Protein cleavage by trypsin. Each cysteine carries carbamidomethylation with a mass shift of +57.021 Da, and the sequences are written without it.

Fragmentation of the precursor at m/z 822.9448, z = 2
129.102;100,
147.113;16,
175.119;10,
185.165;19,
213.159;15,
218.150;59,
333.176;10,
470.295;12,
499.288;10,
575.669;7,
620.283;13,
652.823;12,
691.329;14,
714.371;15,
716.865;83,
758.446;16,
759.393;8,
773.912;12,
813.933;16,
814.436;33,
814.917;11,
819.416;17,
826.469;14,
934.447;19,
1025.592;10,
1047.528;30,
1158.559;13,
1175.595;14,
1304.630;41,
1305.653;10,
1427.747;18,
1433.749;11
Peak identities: y1 +K (147.113), y2 +A (218.150), y3 +D (333.176), y6 +SAE (620.283), y7 +A (691.329), y8 +K (819.416), y9 +D (934.447), y10 +L (1047.528), y11 +Q (1175.595), y12 +E (1304.630), y12^2 (652.823), y13^2 +K (716.865), b2 +VI (213.159), b4 +KE (470.295), b7 +QLD (826.469), b9 +KA (1025.592), b13 (1427.747), b13^2 (714.371), y1-18 (129.102), y11-17 (1158.559), a2 (185.165), prec-18^2 (813.933), prec-17^2 (814.436), int(IKEQ) (499.288)
ID: VIKEQLDKASAEDAK, probability 99%
PTMs: none
Formula: C70H121N19O26
Monoisotopic mass: 1643.8730 Da
Error: +1.2 ppm
Share of listed intensity explained: 88%
Bonds covered: 11 of 14
Residues the ladder does not order: V1-I2, S10-E12